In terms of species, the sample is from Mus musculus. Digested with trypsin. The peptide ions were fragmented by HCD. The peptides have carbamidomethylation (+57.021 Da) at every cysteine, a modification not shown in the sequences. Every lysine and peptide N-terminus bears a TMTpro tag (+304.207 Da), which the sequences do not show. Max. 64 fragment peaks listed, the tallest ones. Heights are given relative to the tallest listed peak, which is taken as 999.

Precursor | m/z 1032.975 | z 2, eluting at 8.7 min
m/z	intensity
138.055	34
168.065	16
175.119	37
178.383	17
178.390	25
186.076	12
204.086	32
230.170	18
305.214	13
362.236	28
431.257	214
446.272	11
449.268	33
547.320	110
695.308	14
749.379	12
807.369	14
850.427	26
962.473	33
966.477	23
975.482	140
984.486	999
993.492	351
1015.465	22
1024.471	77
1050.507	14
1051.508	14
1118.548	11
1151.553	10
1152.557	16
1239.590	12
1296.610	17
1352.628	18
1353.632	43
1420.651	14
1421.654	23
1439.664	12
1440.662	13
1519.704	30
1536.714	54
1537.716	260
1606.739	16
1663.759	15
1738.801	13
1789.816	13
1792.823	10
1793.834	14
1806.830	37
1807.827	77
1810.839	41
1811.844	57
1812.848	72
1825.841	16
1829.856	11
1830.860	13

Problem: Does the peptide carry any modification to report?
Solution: Yes. To be listed: phosphorylation on S2.

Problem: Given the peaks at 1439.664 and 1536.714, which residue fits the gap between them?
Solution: The residue mass of proline (P) is 97.053, which matches the gap of 97.050.

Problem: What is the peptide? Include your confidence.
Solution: GS[Phospho]PSGGSTAETSDTASIR
Assignment confidence: almost certain

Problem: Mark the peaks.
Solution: 431.257 -> b2-H3PO4 | 547.320 -> y5 | 1536.714 -> y16 | 175.119 -> y1 | 362.236 -> b1 | 850.427 -> y8 | 1421.654 -> y15-H2O | 1352.628 -> y14 | 1051.508 -> y10 isotope | 1420.651 -> b13-H3PO4 | 1050.507 -> y10 | 695.308 -> b4-H2O | 305.214 -> tag ion | 1440.662 -> y15 isotope | 1439.664 -> y15 | 749.379 -> y7 | 446.272 -> y4 | 1151.553 -> y11

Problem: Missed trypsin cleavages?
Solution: Count: 0.

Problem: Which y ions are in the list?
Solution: y1, y4, y5, y7, y8, y10, y11, y14, y15 and y16.

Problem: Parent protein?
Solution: NHS-like protein 3 (Nhsl3, A2A7S8), residues 401 to 418.

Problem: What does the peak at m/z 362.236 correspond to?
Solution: m/z 362.236 is due to b1, that is, the first residue (G), charge 1+.